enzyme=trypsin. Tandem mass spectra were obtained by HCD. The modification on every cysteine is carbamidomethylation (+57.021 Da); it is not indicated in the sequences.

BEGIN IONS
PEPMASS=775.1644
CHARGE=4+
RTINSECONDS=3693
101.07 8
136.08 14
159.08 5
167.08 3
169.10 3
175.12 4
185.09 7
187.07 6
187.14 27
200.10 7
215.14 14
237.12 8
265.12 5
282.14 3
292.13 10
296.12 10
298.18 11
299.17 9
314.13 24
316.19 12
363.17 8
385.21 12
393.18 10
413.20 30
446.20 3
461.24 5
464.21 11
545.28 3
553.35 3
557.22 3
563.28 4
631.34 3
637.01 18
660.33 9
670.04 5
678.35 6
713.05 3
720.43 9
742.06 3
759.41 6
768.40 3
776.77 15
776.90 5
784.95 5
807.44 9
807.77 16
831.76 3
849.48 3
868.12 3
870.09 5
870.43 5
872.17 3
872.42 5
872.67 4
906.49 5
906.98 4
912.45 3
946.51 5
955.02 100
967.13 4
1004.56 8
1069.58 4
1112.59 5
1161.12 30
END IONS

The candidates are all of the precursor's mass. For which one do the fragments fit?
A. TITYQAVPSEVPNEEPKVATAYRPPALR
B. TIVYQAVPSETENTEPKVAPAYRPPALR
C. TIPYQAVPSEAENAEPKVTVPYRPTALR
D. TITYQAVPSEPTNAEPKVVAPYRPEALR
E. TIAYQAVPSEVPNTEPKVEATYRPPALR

A (TITYQAVPSEVPNEEPKVATAYRPPALR). Counting the matched b and y ions gives 17 for A, 6 for B, 4 for C, 11 for D and 3 for E.

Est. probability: 0.99
Assignments: y17(2+) (955.02) | y21(2+) (1161.12) | VPSE internal (413.20) | a2 (187.14) | PSE internal (314.13) | y17(3+) (637.01) | y22(3+) M+1 (807.77) | imm(Y) (136.08) | b2 (215.14) | b3 (316.19) | TYQA internal (464.21) | b3-H2O (298.18) | TYQ internal (393.18) | YQ internal (292.13) | PSE-H2O internal (296.12) | QAV internal (299.17) | b6-H2O (660.33) | y22(3+) (807.44) | y13(2+) (720.43) | TY-CO internal (237.12) | YQA internal (363.17) | imm(Q) (101.07) | y18(2+) (1004.56) | PS internal (185.09) | QA internal (200.10) | b6 (678.35) | b7-H2O (759.41) | b4-H2O (461.24) | TY internal (265.12) | y20(2+) (1112.59) | y17-NH3(2+) (946.51) | y14(2+) (784.95) | y16(2+) (906.49) | y18(3+) (670.04) | y1 (175.12) | y19(3+) (713.05) | y20(3+) (742.06) | y5 (553.35) | PS-H2O internal (167.08) | PA internal (169.10)